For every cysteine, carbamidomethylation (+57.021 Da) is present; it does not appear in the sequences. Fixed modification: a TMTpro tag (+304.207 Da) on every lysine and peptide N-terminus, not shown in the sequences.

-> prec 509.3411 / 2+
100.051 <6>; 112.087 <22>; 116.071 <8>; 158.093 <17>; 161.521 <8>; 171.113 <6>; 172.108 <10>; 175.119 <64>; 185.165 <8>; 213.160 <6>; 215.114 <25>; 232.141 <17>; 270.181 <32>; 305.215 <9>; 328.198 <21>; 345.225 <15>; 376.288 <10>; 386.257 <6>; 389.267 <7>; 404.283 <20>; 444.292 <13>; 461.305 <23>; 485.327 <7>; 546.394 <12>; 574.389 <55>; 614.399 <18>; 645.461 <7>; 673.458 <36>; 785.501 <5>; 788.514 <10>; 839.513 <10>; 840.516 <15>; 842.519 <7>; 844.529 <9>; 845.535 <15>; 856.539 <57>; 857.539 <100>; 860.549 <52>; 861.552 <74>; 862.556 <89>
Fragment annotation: 175.119 is y1, 232.141 is y2, 345.225 is y3, 444.292 is y4, 614.399 is y6, 404.283 is b1, 461.305 is b2, 574.389 is b3, 673.458 is b4, 158.093 is y1-NH3, 215.114 is y2-NH3, 328.198 is y3-NH3, 376.288 is a1, 546.394 is a3, 645.461 is a4, 270.181 is internal GIV, 112.087 is imm(R-NH3), 305.215 is tag ion
Candidates:
* VGIVIGR	tentative, 60%
* VGLVIGR	tentative, 40%
I/L variants: identical fragment masses.

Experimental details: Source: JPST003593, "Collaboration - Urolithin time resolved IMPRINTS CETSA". Source organism: Homo sapiens. Sample details: strain: HEK293; material: cells; fraction: 18. enzyme=trypsin. Mass spectrometer: Q Exactive. Fragmentation method: HCD.